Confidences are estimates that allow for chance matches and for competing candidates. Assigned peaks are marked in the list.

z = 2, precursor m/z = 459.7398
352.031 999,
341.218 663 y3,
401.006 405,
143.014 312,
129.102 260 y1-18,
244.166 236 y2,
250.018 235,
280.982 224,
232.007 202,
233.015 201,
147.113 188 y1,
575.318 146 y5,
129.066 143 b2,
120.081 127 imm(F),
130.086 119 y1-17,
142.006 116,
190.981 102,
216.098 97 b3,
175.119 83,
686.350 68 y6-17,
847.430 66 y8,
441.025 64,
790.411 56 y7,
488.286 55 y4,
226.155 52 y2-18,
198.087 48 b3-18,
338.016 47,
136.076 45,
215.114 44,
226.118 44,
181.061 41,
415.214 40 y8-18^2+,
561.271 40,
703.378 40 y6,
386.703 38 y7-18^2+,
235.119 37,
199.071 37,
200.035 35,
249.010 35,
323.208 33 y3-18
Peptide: AGSQSFPPK 0.99
PTMs: none
Share of listed intensity explained: 43%
Bond coverage: 8 of 8
From protein: NACHT, LRR and PYD domains-containing protein 9 (NLRP9, Q7RTR0)
Location: 378-386
Species: Homo sapiens
Neutral mass: 917.465 Da
Order not shown by the fragments: none

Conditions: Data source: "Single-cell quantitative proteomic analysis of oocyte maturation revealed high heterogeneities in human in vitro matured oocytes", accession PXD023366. The material is from Homo sapiens. The sample: material: oocyte (single cell); time: metaphase II; treatment: in vitro maturation. Proteins were proteolysed with trypsin. Instrument: Q Exactive HF, HCD.